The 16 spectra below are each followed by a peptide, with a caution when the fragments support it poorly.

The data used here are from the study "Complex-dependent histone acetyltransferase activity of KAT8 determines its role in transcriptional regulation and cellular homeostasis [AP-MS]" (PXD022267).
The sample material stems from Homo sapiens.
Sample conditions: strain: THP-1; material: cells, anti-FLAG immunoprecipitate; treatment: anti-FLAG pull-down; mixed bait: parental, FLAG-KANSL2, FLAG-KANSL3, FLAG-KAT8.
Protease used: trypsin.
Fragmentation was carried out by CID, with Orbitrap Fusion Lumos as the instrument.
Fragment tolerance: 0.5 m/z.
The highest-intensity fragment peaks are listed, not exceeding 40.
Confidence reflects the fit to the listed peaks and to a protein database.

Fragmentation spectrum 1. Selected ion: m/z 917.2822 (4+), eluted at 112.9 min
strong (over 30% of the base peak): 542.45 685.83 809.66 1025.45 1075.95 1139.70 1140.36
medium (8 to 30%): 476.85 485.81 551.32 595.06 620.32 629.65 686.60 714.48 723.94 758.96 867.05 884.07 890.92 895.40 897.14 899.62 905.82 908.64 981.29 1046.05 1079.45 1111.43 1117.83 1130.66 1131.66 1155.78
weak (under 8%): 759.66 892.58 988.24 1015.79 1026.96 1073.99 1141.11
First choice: [TMTpro]-TIPVATTLSSLGATPGGK[TMTpro]PTAIHQLLTNGGLA (strong)
Chemical formula: C151[13C]14H279N39[15N]4O49
From protein: KAT8 regulatory NSL complex subunit 3 (KANSL3, Q9P2N6)
Location: 805-836
Peptide ends: one end was not made by the enzyme
Ion assignments:
y18(2+) 1025.45
y19(2+) 1075.95
y20(2+) 1111.43
y21(2+) 1139.70
b14(2+) 809.66
b27(3+) 1079.45

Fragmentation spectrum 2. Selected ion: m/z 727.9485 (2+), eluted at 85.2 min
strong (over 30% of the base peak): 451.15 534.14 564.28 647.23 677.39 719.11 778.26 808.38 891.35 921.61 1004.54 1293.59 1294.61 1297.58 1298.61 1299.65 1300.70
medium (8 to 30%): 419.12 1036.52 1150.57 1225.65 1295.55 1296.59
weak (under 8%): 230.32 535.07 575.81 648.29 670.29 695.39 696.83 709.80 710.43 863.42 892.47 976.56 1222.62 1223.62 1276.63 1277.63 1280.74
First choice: [TMTpro]-NDIMLIK[TMTpro] (very strong)
Chemical formula: C53[13C]14H117N11[15N]4O17S
Peptide ends: one end was not made by the enzyme
Ion assignments:
y1 451.15
y2 564.28
y3 677.39
y4 808.38
y5 921.61
y6 1036.52
b1 419.12
b2 534.14
b3 647.23
b4 778.26
b5 891.35
b6 1004.54
a5 863.42
a6 976.56
precursor-H2O(2+) 719.11
b2 iso1 535.07
b3 iso1 648.29
b5 iso1 892.47

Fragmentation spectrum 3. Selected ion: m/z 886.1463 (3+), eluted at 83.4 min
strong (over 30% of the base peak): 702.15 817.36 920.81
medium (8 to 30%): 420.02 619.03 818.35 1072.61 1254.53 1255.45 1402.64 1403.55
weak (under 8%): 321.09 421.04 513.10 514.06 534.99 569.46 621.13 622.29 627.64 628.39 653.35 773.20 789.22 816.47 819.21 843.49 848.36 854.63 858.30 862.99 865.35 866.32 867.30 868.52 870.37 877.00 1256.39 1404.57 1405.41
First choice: [TMTpro]-QSTPVPGPSVPPPEELQVSPGPR (strong)
Chemical formula: C112[13C]7H191N29[15N]2O37
From protein: Host cell factor 1 (HCFC1, P51610)
Location: 1489-1511
Peptide ends: one end was not made by the enzyme
Ion assignments:
y5 513.10
y12(2+) 653.35
y13 1402.64
y13(2+) 702.15
y18(2+) 920.81
b5 817.36
b10 1254.53
b18(2+) 1072.61
y5 iso1 514.06
b5 iso1 818.35
b10 iso1 1255.45

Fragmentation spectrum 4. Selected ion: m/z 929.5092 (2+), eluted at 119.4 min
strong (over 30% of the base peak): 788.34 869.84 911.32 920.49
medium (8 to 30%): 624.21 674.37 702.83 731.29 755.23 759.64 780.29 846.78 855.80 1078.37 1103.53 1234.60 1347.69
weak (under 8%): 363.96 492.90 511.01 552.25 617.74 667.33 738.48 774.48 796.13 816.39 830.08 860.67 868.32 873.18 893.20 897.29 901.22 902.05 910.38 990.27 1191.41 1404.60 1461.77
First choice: [TMTpro]-TFNLPLLMLGGGGYT (very strong)
Chemical formula: C80[13C]7H137N17[15N]2O23S
From protein: Histone deacetylase 2 (HDAC2, Q92769)
Location: 291-305
Peptide ends: one end was not made by the enzyme
Ion assignments:
y6 511.01
y7 624.21
y8 755.23
y9 868.32
y11 1078.37
y12 1191.41
b3 667.33
b4 780.29
b7 1103.53
b8 1234.60
b9 1347.69
b10 1404.60
b11 1461.77
precursor-H2O(2+) 920.49

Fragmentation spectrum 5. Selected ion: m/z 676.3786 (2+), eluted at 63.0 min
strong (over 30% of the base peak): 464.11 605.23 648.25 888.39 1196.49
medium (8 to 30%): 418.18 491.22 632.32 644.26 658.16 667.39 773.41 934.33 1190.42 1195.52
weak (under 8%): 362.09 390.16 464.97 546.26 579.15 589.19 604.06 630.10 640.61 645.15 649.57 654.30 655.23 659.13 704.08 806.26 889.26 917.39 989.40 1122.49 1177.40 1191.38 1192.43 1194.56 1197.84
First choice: [TMTpro]-LQQVDTSTR (very strong)
Chemical formula: C50[13C]7H99N15[15N]2O20
From protein: Keratin, type II cytoskeletal 1 (KRT1, P04264)
Location: 215-223
Peptide ends: one end was not made by the enzyme
Ion assignments:
y4 464.11
y5 579.15
y7 806.26
y8 934.33
b1 418.18
b2 546.26
b4 773.41
b5 888.39
b6 989.40
b8 1177.40
y8-NH3 917.39
a1 390.16
precursor-H2O(2+) 667.39
y4 iso1 464.97
b5 iso1 889.26

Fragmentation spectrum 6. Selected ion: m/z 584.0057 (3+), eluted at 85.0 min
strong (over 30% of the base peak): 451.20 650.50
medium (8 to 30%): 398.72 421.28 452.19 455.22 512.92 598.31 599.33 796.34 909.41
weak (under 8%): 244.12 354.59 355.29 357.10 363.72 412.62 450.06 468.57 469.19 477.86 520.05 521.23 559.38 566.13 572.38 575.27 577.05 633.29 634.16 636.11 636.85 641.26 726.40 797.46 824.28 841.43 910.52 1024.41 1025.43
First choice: [TMTpro]-QSLYIDQFK[TMTpro] (very strong)
Chemical formula: C69[13C]14H130N14[15N]4O22
From protein: KAT8 regulatory NSL complex subunit 2 (KANSL2, Q9H9L4)
Location: 204-212
Peptide ends: one end was not made by the enzyme
Ion assignments:
y1 451.20
y2 598.31
y3 726.40
y3(2+) 363.72
y4 841.43
y4(2+) 421.28
y5(2+) 477.86
y6(2+) 559.38
b3 633.29
b4 796.34
b4(2+) 398.72
b5 909.41
b5(2+) 455.22
b6 1024.41
b6(2+) 512.92
b8(2+) 650.50
b8-H2O(2+) 641.26
y1 iso1 452.19
y2 iso1 599.33
b3 iso1 634.16
b4 iso1 797.46
b5 iso1 910.52

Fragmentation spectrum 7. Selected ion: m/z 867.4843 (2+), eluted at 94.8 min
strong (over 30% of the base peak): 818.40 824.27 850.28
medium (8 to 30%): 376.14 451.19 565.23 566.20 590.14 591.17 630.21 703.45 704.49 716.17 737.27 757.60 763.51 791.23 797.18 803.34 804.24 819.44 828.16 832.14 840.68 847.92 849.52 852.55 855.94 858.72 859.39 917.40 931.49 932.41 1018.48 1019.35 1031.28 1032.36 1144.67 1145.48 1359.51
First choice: [TMTpro]-ATILDLSC[Trioxidation]NK[TMTpro] (strong)
Chemical formula: C61[13C]14H130N14[15N]4O25S
From protein: Leucine-rich repeat-containing protein 59 (LRRC59, Q96AG4)
Location: 41-50
Ion assignments:
y1 451.19
y2 565.23
y3 716.17
y4 803.34
y6 1031.28
y7 1144.67
b1 376.14
b3 590.14
b4 703.45
b5 818.40
b6 931.49
b7 1018.48
b3 iso1 591.17
b7 iso1 1019.35
y7 iso1 1145.48

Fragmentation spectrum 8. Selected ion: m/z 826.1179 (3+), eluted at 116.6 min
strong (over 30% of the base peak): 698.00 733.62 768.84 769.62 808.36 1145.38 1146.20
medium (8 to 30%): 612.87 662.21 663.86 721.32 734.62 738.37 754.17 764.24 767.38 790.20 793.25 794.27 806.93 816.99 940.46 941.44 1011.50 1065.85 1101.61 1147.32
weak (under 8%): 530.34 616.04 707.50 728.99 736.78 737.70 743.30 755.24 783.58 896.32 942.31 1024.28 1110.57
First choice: [TMTpro]-AFLADPSAFVAAAPVAAATTAAPA (weak)
Ion assignments:
y11 940.46
y12 1011.50
b4 707.50
b11(2+) 698.00
b12(2+) 733.62
b13(2+) 768.84
b19(2+) 1024.28
b22(2+) 1145.38
b14-H2O(2+) 808.36
b20-H2O(2+) 1065.85
y11 iso1 941.44

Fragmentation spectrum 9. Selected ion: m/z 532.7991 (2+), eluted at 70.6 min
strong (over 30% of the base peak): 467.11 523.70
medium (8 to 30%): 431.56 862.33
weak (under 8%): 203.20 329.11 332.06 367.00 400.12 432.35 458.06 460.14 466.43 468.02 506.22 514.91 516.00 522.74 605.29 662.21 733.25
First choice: [TMTpro]-TGAAGAEAL (very strong)
Chemical formula: C39[13C]7H78N10[15N]2O16
From protein: KAT8 regulatory NSL complex subunit 3 (KANSL3, Q9P2N6)
Location: 237-245
Peptide ends: one end was not made by the enzyme
Ion assignments:
y2 203.20
y3 332.06
b4 605.29
b6 733.25
b7 862.33
a3 506.22
precursor-H2O(2+) 523.70

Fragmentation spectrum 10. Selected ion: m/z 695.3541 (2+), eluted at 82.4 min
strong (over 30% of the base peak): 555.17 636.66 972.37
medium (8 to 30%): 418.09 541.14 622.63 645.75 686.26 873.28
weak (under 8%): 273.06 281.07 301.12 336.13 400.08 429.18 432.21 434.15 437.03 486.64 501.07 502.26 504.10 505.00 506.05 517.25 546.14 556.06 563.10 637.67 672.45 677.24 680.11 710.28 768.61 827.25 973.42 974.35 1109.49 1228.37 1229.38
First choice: [TMTpro]-EEFYVHYV (very strong)
Chemical formula: C61[13C]7H93N11[15N]2O18
From protein: Histone acetyltransferase KAT8 (KAT8, Q9H7Z6)
Location: 87-94
Peptide ends: one end was not made by the enzyme
Ion assignments:
y2 281.07
y3 418.09
y4 517.25
b1 434.15
b2 563.10
b3 710.28
b4 873.28
b5 972.37
b6 1109.49
b6(2+) 555.17
b7(2+) 636.66
y3-H2O 400.08
precursor-H2O(2+) 686.26
b5 iso1 973.42

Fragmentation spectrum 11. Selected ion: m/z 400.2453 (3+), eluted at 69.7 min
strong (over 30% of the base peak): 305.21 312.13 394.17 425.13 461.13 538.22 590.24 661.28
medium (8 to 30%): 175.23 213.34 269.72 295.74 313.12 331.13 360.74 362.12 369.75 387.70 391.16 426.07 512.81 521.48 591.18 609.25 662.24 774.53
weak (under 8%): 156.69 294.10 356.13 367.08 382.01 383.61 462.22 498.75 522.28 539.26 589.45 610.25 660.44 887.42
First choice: [TMTpro]-GVEALLHR (very strong)
Chemical formula: C47[13C]7H92N14[15N]2O14
From protein: KAT8 regulatory NSL complex subunit 2 (KANSL2, Q9H9L4)
Location: 269-276
Peptide ends: one end was not made by the enzyme
Ion assignments:
y2 312.13
y2(2+) 156.69
y3 425.13
y3(2+) 213.34
y4 538.22
y4(2+) 269.72
y5 609.25
y5(2+) 305.21
y6(2+) 369.75
b1 362.12
b2 461.13
b3 590.24
b3(2+) 295.74
b4 661.28
b4(2+) 331.13
b5(2+) 387.70
b6 887.42
b7(2+) 512.81
y2-H2O 294.10
y6-H2O(2+) 360.74
precursor-H2O(3+) 394.17
y3 iso1 426.07
b2 iso1 462.22
y4 iso1 539.26
b3 iso1 591.18
y5 iso1 610.25
b4 iso1 662.24

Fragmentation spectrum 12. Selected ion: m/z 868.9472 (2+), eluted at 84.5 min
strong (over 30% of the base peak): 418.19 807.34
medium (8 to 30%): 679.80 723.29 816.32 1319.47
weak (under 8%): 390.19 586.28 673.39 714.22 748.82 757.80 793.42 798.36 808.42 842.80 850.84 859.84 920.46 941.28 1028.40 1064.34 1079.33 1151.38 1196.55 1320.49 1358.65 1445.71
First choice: [TMTpro]-LPASPSGSEDLSSVS (strong)
Chemical formula: C67[13C]7H122N16[15N]2O29
From protein: KAT8 regulatory NSL complex subunit 3 (KANSL3, Q9P2N6)
Location: 520-534
Peptide ends: one end was not made by the enzyme
Ion assignments:
y11 1064.34
y12 1151.38
y14 1319.47
b1 418.19
b3 586.28
b4 673.39
b11 1358.65
b12 1445.71
a1 390.19
y14 iso1 1320.49

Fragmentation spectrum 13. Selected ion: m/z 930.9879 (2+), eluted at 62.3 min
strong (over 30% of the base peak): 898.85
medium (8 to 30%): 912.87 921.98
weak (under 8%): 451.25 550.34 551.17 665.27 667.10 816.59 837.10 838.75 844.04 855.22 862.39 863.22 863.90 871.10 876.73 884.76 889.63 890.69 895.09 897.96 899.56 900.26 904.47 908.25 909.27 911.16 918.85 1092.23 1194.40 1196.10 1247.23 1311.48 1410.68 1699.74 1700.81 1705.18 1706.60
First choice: [TMTpro]-M[Oxidation]NTTSAPGDDVK[TMTpro] selected as M+1 (very strong)
Chemical formula: C65[13C]14H132N16[15N]4O28S
From protein: Dedicator of cytokinesis protein 2 (DOCK2, Q92608)
Location: 1388-1399
Ion assignments:
y1 451.25
y2 550.34
y3 665.27
y8 1092.23
b3 667.10
b5 855.22
b6-H2O 908.25
y2 iso1 551.17

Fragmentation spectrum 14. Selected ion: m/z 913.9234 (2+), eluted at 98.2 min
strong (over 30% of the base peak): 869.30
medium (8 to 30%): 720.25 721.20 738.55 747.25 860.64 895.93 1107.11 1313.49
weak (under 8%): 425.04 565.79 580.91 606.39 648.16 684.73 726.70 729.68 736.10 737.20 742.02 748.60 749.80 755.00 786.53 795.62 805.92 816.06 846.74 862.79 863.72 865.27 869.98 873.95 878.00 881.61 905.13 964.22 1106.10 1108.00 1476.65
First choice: [TMTpro]-ETASGDVDSFYNFA (strong)
Chemical formula: C75[13C]7H116N16[15N]2O29
From protein: Protein XRP2 (RP2, O75695)
Location: 331-344
Peptide ends: one end was not made by the enzyme
Ion assignments:
y6 748.60
b3 606.39
b6 865.27
b10 1313.49
b11 1476.65
precursor-H2O(2+) 905.13
y6 iso1 749.80

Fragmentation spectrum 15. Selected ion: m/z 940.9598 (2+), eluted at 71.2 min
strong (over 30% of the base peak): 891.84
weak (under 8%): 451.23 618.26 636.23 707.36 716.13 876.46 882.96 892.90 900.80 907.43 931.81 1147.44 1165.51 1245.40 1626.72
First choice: [TMTpro]-S[Phospho]EDEESLAGQK[TMTpro] (strong)
Chemical formula: C63[13C]14H128N15[15N]4O32P
From protein: Microspherule protein 1 (MCRS1, Q96EZ8)
Location: 22-32
Ion assignments:
y1 451.23
y3 636.23
y4 707.36
y6 907.43
y8 1165.51
b3 716.13
b8 1245.40
b8-H3PO4 1147.44
precursor-H3PO4(2+) 891.84

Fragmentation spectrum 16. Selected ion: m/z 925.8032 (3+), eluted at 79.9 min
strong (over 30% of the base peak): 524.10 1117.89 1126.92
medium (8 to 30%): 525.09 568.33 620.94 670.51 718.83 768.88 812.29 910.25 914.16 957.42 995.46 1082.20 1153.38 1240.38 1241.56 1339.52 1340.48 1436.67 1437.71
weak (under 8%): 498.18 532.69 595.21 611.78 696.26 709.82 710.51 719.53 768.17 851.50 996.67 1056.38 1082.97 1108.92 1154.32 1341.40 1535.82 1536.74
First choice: [TMTpro]-SSSSEGGVSASPVPSVVSSSTAPSALH (strong)
Chemical formula: C110[13C]7H192N30[15N]2O45
From protein: KAT8 regulatory NSL complex subunit 3 (KANSL3, Q9P2N6)
Location: 700-726
Peptide ends: one end was not made by the enzyme
Ion assignments:
y5 524.10
y6 595.21
y7 696.26
y10 957.42
y11 1056.38
y14 1339.52
y14(2+) 670.51
y16 1535.82
y16(2+) 768.88
y17(2+) 812.29
b8 995.46
b8(2+) 498.18
b10 1153.38
b11 1240.38
b13 1436.67
b13(2+) 718.83
b17(2+) 910.25
b22(2+) 1126.92
b13-H2O(2+) 709.82
b16-H2O(2+) 851.50
b22-H2O(2+) 1117.89
b9 or b21-H2O(2+) 1082.20
y5 iso1 525.09
b10 iso1 1154.32
b11 iso1 1241.56
y14 iso1 1340.48
b13 iso1 1437.71
y16 iso1 1536.74